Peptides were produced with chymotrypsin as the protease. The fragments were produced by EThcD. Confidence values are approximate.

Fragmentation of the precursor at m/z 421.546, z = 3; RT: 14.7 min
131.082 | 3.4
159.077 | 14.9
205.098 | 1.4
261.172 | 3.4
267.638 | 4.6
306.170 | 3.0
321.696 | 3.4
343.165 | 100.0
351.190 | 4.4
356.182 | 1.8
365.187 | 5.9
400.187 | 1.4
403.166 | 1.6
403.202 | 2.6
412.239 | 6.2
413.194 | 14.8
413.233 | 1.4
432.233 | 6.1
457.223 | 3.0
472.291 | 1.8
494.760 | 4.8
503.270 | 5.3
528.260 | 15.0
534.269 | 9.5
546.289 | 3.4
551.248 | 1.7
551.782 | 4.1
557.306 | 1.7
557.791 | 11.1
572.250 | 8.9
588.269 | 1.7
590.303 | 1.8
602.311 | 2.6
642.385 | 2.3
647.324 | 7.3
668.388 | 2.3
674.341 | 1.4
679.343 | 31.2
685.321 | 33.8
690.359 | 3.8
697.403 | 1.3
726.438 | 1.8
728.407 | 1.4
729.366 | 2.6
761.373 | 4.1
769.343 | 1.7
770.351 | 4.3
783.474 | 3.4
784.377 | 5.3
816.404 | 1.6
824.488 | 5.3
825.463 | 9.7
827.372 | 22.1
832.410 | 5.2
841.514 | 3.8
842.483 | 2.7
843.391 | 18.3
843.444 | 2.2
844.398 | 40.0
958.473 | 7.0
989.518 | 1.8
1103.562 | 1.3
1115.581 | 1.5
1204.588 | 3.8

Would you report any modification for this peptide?
No modifications to list.

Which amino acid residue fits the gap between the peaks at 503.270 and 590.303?
Here the gap is 87.033, a match for serine (S) with its residue mass of 87.032.

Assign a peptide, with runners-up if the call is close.
GSNRASGVPDRF
Probability correct: 99%

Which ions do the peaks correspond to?
ion	m/z
y(4)^2	267.638
z(2)	306.170
b(8)-H2O^2	356.182
b(8)^2	365.187
c(4)	432.233
z(9)^2	494.760
c(5)	503.270
y(4)	534.269
z(10)^2	551.782
c(11)^2	557.791
c(6)	590.303
c(7)	647.324
z(6)	674.341
y(6)	690.359
b(8)	729.366
z(7)	761.373
z(8)	832.410
c(9)	843.444
c(10)	958.473
z(9)+H	989.518
z(10)+H	1103.562

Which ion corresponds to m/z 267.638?
Ion: y(4)^2. m/z: 267.638. Corresponds to the last 4 residues (PDRF), charge 2+.

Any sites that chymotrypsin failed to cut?
No site was missed.

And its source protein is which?
Immunoglobulin kappa variable 2D-28 (IGKV2D-28, P01615), residues 76 to 87.